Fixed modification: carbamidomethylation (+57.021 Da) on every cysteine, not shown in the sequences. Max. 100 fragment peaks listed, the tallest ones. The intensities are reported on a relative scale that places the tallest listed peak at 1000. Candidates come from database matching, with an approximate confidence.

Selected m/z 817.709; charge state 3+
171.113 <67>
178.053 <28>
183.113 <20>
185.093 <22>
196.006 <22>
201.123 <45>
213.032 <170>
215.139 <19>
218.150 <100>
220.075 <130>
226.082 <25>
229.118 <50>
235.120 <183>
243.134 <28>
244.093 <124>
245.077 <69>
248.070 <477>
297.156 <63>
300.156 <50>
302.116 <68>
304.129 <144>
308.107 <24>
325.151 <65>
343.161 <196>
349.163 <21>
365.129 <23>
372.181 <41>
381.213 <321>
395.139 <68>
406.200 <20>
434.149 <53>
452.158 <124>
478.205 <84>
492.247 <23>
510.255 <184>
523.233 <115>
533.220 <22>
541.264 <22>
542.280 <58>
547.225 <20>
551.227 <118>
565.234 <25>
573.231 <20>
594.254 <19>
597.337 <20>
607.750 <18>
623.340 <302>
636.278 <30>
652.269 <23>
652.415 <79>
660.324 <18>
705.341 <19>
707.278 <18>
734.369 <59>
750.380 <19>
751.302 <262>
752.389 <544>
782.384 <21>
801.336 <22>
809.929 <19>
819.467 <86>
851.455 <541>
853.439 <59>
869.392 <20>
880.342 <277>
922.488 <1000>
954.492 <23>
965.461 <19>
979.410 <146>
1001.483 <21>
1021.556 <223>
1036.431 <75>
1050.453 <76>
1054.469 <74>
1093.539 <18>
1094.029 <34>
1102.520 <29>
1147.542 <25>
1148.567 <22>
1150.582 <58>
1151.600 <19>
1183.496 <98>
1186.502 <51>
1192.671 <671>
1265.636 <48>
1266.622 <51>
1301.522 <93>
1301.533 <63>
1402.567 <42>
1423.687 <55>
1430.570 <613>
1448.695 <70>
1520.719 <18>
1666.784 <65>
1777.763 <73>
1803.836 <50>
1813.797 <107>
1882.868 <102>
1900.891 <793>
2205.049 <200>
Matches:
1. SCFGVPHNESADEVAVELEYAK: 0.99
Modifications: only the fixed ones
Explained intensity: 66%
Protein's organism: Nematostella vectensis
Order taken from the database: S1-C2, N8-E9, S10-A11, A21-K22
Peak labels:
171.113,int. VA
201.123,y2-NH3
215.139,int. EL-CO
218.150,y2
220.075,a2
226.082,int. NE-H2O
229.118,int. EV
235.120,int. PH
243.134,int. EL
244.093,int. NE
245.077,int. DE
248.070,b2
300.156,int. EVA
308.107,int. CF
349.163,int. PHN
365.129,int. CFG
381.213,y3
395.139,b3
406.200,int. LEY
434.149,b4-H2O
452.158,b4
478.205,int. PHNE
492.247,y4-H2O
510.255,y4
523.233,a5
533.220,b5-H2O
551.227,b5
565.234,int. PHNES
623.340,y5
636.278,int. PHNESA
660.324,y12-NH3(2+)
707.278,b13-NH3(2+)
734.369,y6-H2O
752.389,y6
851.455,y7
922.488,y8
1021.556,y9
1093.539,y20-H2O(2+)
1094.029,y20-NH3(2+)
1102.520,y20(2+)
1150.582,y10
1186.502,b11
1265.636,y11
1301.522,b12
1402.567,a13
1423.687,y13
1430.570,b13
1666.784,y15
1803.836,y16
1882.868,y17-H2O
1900.891,y17

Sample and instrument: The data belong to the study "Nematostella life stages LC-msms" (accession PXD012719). organism=Nematostella vectensis. Proteins were digested with trypsin. Mass spectrometer: Q Exactive. Where isotope peaks gave a fragment's charge, it was converted to its singly charged m/z.